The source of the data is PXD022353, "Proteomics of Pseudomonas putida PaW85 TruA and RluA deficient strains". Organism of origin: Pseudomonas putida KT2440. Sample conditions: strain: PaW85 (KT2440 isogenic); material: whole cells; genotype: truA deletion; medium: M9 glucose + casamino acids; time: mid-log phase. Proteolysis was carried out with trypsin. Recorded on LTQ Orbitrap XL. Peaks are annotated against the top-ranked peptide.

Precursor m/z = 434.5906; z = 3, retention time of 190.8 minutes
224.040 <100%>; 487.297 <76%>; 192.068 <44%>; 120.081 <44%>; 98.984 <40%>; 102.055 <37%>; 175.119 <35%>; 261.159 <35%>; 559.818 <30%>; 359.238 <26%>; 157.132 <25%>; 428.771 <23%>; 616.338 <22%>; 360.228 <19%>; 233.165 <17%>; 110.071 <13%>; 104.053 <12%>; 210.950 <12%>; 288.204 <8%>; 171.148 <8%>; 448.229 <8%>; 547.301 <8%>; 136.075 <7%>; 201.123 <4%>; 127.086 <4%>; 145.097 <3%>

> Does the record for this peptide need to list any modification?
No, none to report.

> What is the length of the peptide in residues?
Length: 11 residues.

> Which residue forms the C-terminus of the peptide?
R = arginine.

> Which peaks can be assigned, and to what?
m/z 175.119: y(1)
m/z 288.204: y(2)
m/z 359.238: y(3)
m/z 487.297: y(4)
m/z 616.338: y(5)
m/z 261.159: b(2)
m/z 360.228: b(3)
m/z 233.165: a(2)
m/z 102.055: imm E
m/z 120.081: imm F

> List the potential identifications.
IFVVNLEQAIR
Confidence in the match: 0.99
Runners-up: none found

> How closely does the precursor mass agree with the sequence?
The error is -0.3 ppm, given a calculated m/z of 434.5907.

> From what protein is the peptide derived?
Activator of NRII(GlnL/NtrB) phosphatase (glnK, Q88CE7), residues 91 to 101.

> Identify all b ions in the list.
b2 and b3.

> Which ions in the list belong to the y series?
y1, y2, y3, y4 and y5.